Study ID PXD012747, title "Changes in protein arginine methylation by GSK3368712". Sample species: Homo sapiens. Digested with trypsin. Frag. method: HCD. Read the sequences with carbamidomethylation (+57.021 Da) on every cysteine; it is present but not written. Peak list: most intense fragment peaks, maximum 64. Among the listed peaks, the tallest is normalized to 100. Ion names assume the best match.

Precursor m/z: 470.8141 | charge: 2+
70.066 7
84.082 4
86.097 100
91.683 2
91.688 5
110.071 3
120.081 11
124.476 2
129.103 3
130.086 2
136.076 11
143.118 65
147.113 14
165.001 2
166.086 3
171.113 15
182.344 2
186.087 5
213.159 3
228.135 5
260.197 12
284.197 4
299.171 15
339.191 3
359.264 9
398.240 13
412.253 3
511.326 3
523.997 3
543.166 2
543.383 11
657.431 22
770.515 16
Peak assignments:
* 86.10 = imm. L/I
* 143.12 = a2
* 657.43 = y6
* 770.52 = y7
* 171.11 = b2
* 299.17 = internal-LNA
* 147.11 = y1
* 398.24 = b4
* 260.20 = y2
* 543.38 = y5
* 359.26 = y3
* 186.09 = internal-NA
* 228.14 = internal-LN
* 84.08 = imm. K-NH3
* 284.20 = b3
* 129.10 = y1-H2O
* 213.16 = internal-IV
* 412.25 = internal-LLNA
* 130.09 = y1-NH3
Hits:
#1 GLLNAIVIK, probability 0.99
Matched intensity: 85%
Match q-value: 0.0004
Precursor neutral mass: 939.614 Da
Stretches of unproven order: G1-L2, A5-I6